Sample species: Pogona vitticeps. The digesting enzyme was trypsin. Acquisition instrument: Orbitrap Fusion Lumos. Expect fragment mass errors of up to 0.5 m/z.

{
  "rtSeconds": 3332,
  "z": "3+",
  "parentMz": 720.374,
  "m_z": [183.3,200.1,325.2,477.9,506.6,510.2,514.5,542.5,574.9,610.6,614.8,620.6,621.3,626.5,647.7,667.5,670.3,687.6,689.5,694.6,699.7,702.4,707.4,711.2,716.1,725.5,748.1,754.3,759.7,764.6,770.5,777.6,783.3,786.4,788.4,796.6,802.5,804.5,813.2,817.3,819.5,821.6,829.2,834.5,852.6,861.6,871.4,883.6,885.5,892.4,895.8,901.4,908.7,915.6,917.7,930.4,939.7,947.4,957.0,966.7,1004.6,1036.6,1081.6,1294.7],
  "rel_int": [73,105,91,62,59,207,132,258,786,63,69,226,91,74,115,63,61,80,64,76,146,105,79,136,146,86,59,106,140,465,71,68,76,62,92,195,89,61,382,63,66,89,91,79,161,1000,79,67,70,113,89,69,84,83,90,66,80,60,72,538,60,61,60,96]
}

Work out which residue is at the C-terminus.
The residue is arginine (R).

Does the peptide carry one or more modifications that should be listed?
No reportable modification.

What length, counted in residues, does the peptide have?
Length: 20 residues.

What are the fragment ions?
[(200.1, "a2"), (325.2, "b3"), (510.2, "y4"), (542.5, "y15³⁺"), (574.9, "y16³⁺"), (667.5, "y12²⁺"), (716.1, "y13²⁺"), (754.3, "y6"), (759.7, "b15²⁺"), (764.6, "y14²⁺"), (813.2, "y15²⁺"), (852.6, "y16-H2O²⁺"), (861.6, "y16²⁺"), (917.7, "y17²⁺"), (966.7, "y18²⁺")]

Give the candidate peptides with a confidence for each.
NLPLPPPPPPRGGDLMGYDR
Reliability: confident

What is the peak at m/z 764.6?
m/z 764.6 = y14²⁺; the last 14 residues (PPPPRGGDLMGYDR), charge 2+.